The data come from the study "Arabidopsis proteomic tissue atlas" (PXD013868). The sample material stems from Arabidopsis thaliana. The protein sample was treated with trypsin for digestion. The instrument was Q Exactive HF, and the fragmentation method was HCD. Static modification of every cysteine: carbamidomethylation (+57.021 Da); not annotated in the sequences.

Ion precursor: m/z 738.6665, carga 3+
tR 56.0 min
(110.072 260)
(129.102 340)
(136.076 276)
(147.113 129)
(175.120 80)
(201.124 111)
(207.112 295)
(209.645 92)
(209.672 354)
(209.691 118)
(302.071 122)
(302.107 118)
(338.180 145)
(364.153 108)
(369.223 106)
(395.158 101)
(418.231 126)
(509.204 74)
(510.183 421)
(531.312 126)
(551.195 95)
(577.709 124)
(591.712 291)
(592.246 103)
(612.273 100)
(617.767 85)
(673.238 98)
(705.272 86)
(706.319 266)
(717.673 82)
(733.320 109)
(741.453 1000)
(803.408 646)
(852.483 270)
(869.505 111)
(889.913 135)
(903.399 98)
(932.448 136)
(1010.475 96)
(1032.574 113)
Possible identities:
1) KCM(ox)DEHSDYYQPILAAEK - 99%
Chemical formula: C95H144N24O33S2 | Precursor mass error: +0.3 ppm | Bonds covered: 9 of 17
Fragment annotation: 147.11 y1+, 418.23 y4+, 531.31 y5+, 741.45 y7+, 869.51 y8+, 1032.57 y9+, 889.91 y15++, 551.20 b4+, 510.18 b8++, 591.71 b9++, 673.24 b10++, 129.10 y1-H2O+, 852.48 y8-NH3+, 110.07 imm H, 136.08 imm Y